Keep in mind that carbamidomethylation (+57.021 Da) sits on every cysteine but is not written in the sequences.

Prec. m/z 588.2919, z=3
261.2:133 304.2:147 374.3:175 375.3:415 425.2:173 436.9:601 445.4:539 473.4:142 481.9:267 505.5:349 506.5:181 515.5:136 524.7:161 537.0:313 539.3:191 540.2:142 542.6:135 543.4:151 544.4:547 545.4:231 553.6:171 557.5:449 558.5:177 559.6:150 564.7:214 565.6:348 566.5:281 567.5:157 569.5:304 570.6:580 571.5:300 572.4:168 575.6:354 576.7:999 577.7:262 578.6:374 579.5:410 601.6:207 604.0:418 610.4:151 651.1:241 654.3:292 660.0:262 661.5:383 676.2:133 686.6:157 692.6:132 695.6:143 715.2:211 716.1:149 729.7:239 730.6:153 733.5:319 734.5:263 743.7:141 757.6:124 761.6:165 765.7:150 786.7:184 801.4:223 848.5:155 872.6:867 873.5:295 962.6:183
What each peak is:
* 261.2 = y2+
* 374.3 = y3+
* 445.4 = y4+
* 481.9 = y8++
* 515.5 = b9++
* 539.3 = b5-H2O+
* 544.4 = y5+
* 545.4 = y5+ iso1
* 604.0 = y10++
* 610.4 = b10++
* 654.3 = b6+
* 660.0 = b11++
* 661.5 = y11++
* 686.6 = b12-H2O++
* 695.6 = b12++
* 734.5 = y6+
* 761.6 = y13++
* 801.4 = b7+
* 848.5 = y7+
* 962.6 = y8+
Peptide: QLAEDPFNNW[+3.9949]VALNK
Certainty: 90%
Calculated monoisotopic mass: 1761.8686 Da; Precursor error: -8.3 ppm; Cleavages seen: 11 of 14; Order taken from the database: Q1-L2, A3-E4, N14-K15

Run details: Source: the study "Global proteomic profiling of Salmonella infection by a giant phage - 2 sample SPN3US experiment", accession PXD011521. Digested with trypsin. The instrument in this experiment was LTQ Orbitrap Velos. Fragment masses are of low resolution, good to about 0.5 m/z.